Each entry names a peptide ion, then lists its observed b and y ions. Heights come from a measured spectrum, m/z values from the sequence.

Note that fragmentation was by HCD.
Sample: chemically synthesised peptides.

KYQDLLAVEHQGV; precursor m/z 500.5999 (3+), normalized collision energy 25
118.086 = 137 [y1];
175.108 = 37 [y2];
303.166 = 56 [y3];
324.671 = 66 [b5++];
334.672 = 219 [y6++];
370.190 = 214 [y7++];
381.213 = 137 [b6++];
416.732 = 111 [b7++];
420.224 = 28 [b3];
426.732 = 61 [y8++];
440.225 = 118 [y4];
535.251 = 318 [b4];
569.268 = 472 [y5];
599.317 = 33 [b10++];
648.335 = 1000 [b5];
663.346 = 45 [b11++];
668.336 = 536 [y6];
691.857 = 202 [b12++];
739.373 = 814 [y7];
761.419 = 547 [b6];
832.456 = 335 [b7];
852.457 = 83 [y8]

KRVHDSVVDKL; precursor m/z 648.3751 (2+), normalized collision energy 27
260.197 = 357 [y2];
375.224 = 192 [y3];
411.733 = 76 [b7++];
461.267 = 114 [b8++];
518.780 = 300 [b9++];
582.828 = 1000 [b10++];
636.358 = 204 [b5];
660.393 = 125 [y6];
822.458 = 113 [b7];
921.526 = 381 [b8];
1036.553 = 513 [b9]

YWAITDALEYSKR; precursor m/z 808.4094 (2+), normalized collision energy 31
175.119 = 133 [y1];
303.214 = 19 [y2];
350.150 = 782 [b2];
390.246 = 60 [y3];
421.187 = 783 [b3];
491.254 = 18 [y8++];
534.271 = 40 [b4];
541.777 = 61 [y9++];
553.309 = 134 [y4];
598.320 = 92 [y10++];
633.838 = 156 [y11++];
635.319 = 14 [b5];
682.352 = 141 [y5];
726.878 = 108 [y12++];
750.346 = 20 [b6];
795.436 = 172 [y6];
821.383 = 14 [b7];
866.473 = 301 [y7];
981.500 = 348 [y8];
1082.548 = 1000 [y9];
1195.632 = 410 [y10];
1266.669 = 805 [y11]

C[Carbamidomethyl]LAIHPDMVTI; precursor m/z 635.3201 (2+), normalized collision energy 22
132.102 = 149 [y1];
233.150 = 992 [y2];
274.122 = 119 [b2];
332.218 = 36 [y3];
345.159 = 83 [b3];
404.195 = 5 [b7++];
458.243 = 28 [b4];
469.715 = 129 [b8++];
519.249 = 314 [b9++];
569.773 = 722 [b10++];
578.285 = 3 [y5];
595.302 = 105 [b5];
675.338 = 51 [y6];
807.382 = 20 [b7];
812.397 = 46 [y7];
925.481 = 48 [y8];
938.422 = 160 [b8];
996.518 = 158 [y9];
1037.491 = 1000 [b9];
1109.602 = 8 [y10];
1138.538 = 178 [b10]

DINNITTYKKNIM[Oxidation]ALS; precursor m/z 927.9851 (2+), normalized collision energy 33
106.050 = 15 [y1];
219.134 = 54 [y2];
229.118 = 473 [b2];
343.161 = 506 [b3];
437.206 = 57 [y4];
457.204 = 1000 [b4];
542.297 = 161 [y9++];
570.288 = 455 [b5];
643.345 = 39 [y11++];
653.344 = 69 [b11++];
671.336 = 64 [b6];
772.384 = 41 [b7];
792.428 = 140 [y7];
813.930 = 64 [y14++];
870.472 = 58 [y15++];
875.464 = 78 [b15++];
920.523 = 121 [y8];
1083.587 = 73 [y9];
1184.634 = 92 [y10];
1285.682 = 234 [y11];
1305.680 = 42 [b11]

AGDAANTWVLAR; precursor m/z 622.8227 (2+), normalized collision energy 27
129.066 = 92 [b2];
175.119 = 129 [y1];
244.093 = 635 [b3];
246.156 = 229 [y2];
315.130 = 410 [b4];
359.240 = 370 [y3];
386.167 = 275 [b5];
458.309 = 329 [y4];
500.210 = 55 [b6];
501.280 = 16 [y9++];
601.258 = 70 [b7];
644.388 = 531 [y5];
745.436 = 480 [y6];
787.337 = 32 [b8];
859.478 = 1000 [y7];
886.405 = 26 [b9];
930.516 = 712 [y8];
999.489 = 18 [b10];
1001.553 = 184 [y9];
1116.580 = 48 [y10];
1173.601 = 31 [y11]

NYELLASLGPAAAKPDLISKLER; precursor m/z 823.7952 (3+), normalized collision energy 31
175.119 = 165 [y1];
278.114 = 785 [b2];
407.156 = 818 [b3];
417.246 = 31 [y3];
520.240 = 360 [b4];
535.814 = 68 [y9++];
632.373 = 63 [y5];
633.324 = 103 [b5];
704.361 = 48 [b6];
706.417 = 36 [y13++];
754.943 = 377 [y14++];
783.454 = 850 [y15++];
791.393 = 58 [b7];
806.422 = 69 [b16++];
839.996 = 280 [y16++];
858.541 = 96 [y7];
883.512 = 676 [y17++];
919.031 = 1000 [y18++];
975.573 = 657 [y19++];
1032.115 = 348 [y20++];
1070.620 = 614 [y9];
1096.636 = 321 [y21++];
1269.753 = 165 [y11];
1340.790 = 81 [y12];
1508.880 = 56 [y14];
1565.901 = 66 [y15]

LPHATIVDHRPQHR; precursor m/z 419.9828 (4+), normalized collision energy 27
175.119 = 78 [y1];
211.144 = 30 [b2];
260.648 = 7 [b5++];
277.488 = 73 [y6+++];
312.178 = 6 [y2];
315.830 = 21 [y7+++];
347.199 = 26 [y5++];
348.203 = 19 [b3];
348.853 = 71 [y8+++];
386.548 = 11 [y9+++];
415.728 = 1000 [y6++];
419.240 = 5 [b4];
420.230 = 107 [y10+++];
424.237 = 13 [b8++];
443.909 = 34 [y11+++];
473.242 = 442 [y7++];
489.596 = 229 [y12+++];
520.288 = 116 [b5];
521.947 = 191 [y13+++];
522.776 = 260 [y8++];
537.289 = 45 [y4];
570.817 = 4 [b10++];
579.318 = 53 [y9++];
619.344 = 18 [b11++];
629.842 = 95 [y10++];
633.372 = 61 [b6];
665.360 = 157 [y11++];
733.890 = 13 [y12++];
847.467 = 5 [b8]

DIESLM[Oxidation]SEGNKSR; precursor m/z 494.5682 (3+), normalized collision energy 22
175.119 = 2 [y1];
229.118 = 132 [b2];
262.151 = 3 [y2];
281.159 = 3 [y5++];
345.680 = 1 [y6++];
358.161 = 27 [b3];
389.196 = 13 [y7++];
445.193 = 7 [b4];
462.714 = 37 [y8++];
519.256 = 49 [y9++];
558.277 = 1 [b5];
561.310 = 8 [y5];
562.772 = 252 [y10++];
627.293 = 1000 [y11++];
683.835 = 3 [y12++];
690.353 = 2 [y6];
777.385 = 11 [y7];
924.420 = 3 [y8]

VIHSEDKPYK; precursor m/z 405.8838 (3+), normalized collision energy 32
147.113 = 509 [y1];
204.118 = 139 [y3++];
213.160 = 76 [b2];
268.166 = 51 [y4++];
310.176 = 373 [y2];
325.679 = 115 [y5++];
350.219 = 230 [b3];
407.229 = 1000 [y3];
433.716 = 94 [y7++];
502.246 = 920 [y8++];
535.324 = 172 [y4];
558.788 = 102 [y9++];
650.351 = 164 [y5];
779.393 = 86 [y6];
866.425 = 522 [y7]

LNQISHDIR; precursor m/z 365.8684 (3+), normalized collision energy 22
175.119 = 41 [y1];
228.134 = 140 [b2];
270.648 = 82 [y4++];
288.203 = 607 [y2];
314.164 = 256 [y5++];
347.188 = 3 [b6++];
356.193 = 87 [b3];
370.706 = 172 [y6++];
403.230 = 90 [y3];
404.701 = 7 [b7++];
434.735 = 230 [y7++];
461.243 = 2 [b8++];
469.277 = 6 [b4];
491.757 = 1000 [y8++];
540.289 = 74 [y4];
556.309 = 1 [b5];
627.321 = 265 [y5];
740.405 = 136 [y6];
808.395 = 4 [b7];
868.464 = 1 [y7]